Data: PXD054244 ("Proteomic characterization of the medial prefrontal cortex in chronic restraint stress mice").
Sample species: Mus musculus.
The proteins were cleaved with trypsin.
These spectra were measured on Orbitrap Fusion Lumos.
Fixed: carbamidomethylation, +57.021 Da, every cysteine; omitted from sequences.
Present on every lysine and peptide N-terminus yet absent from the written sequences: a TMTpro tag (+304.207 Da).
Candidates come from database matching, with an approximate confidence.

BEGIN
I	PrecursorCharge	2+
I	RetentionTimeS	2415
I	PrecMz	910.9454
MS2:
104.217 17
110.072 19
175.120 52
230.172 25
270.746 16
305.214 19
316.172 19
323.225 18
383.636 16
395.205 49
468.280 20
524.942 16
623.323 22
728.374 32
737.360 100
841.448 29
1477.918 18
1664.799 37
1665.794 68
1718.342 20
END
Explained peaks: {"737.360": "y6+", "175.120": "y1+", "395.205": "y3+", "841.448": "b4+", "623.323": "y5+", "468.280": "b1+", "305.214": "whole tag"}
Peptide candidates: {"YEMLQDNVEGYR": "near certain"}
Error: +1.5 ppm
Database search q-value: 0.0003